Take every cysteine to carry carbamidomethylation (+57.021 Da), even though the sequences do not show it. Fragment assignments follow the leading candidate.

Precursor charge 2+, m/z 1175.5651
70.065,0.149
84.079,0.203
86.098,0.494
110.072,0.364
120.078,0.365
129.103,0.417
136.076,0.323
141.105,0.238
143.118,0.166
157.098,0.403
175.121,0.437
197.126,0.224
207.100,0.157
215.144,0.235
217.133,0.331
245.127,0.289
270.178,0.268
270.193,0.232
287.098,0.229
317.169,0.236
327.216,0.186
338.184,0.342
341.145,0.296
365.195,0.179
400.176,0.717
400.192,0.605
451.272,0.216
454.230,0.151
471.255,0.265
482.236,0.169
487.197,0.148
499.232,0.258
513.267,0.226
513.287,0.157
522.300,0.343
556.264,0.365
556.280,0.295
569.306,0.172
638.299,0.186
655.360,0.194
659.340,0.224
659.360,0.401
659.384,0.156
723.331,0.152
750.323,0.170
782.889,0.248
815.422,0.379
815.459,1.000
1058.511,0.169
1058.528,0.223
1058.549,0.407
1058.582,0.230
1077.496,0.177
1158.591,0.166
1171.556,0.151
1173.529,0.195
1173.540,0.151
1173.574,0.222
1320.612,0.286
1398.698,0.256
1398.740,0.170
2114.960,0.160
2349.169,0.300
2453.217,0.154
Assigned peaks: y1 +R (175.12), y2 +Y (338.18), y3 +I (451.27), y4 +A (522.30), y5 +H (659.36), y7 +GV (815.46), y9 +QD (1058.53), y10 +D (1173.57), y11 +F (1320.61), y13²⁺ +PF (782.89), b1 +[+43.0058]-L (157.10), b2 +L (270.18), b5 +GND (556.28), a1 (129.10), GND internal (287.10), GVHA internal (365.20), Imm-P (70.07), Imm-L/I (86.10), Imm-H (110.07), Imm-F (120.08), Imm-Y (136.08)
Best hit: [+43.0058]-LLGNDVMPFFDQDGVHAIYR (prob. 85%)
Elemental formula: C106H156N28O31S; Precursor mass error: -2.4 ppm; Bonds covered: 13 of 19; Stretches of unproven order: G3-D5, V6-M7, P8-F9, Q12-D13, G14-V15

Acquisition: This sample is of Streptomyces globisporus origin. Experimental condition: material: mycelium; setting: rhizosphere isolate of wild medicinal plants; medium: ISP-4 broth; time: 3 days growth; extract: intracellular proteins, tryptic digest. Peptides were generated by digestion with trypsin. Measured on TripleTOF 5600.